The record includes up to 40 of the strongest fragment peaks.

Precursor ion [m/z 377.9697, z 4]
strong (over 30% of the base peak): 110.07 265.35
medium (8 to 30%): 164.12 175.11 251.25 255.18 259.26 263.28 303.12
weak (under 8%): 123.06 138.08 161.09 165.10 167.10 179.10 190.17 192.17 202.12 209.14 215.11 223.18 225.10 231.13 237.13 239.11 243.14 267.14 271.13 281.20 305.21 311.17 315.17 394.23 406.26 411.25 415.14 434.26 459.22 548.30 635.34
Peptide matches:
1. [TMTpro]-ELDLVSHHVR 90%
Mods: a TMTpro tag on the N-terminus
Matched intensity: 32%
Bonds covered: 4 of 9
Observed mass: 1507.850 Da
Peak labels: H immonium = 110.07, intact tag = 305.21, y3-NH3 = 394.23, a1 = 406.26, y3 = 411.25, b1 = 434.26, y4 = 548.30, y5 = 635.34

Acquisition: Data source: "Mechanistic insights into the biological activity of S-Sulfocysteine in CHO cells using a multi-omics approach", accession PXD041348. The analysed material came from Cricetulus griseus. Sample conditions: run type: fraction series; strain: CHO-K1 GS; material: cells; extract: tryptic peptides, high pH reversed-phase fraction; fraction: fraction 3. Digestion was done with trypsin. Acquisition was done on timsTOF Pro.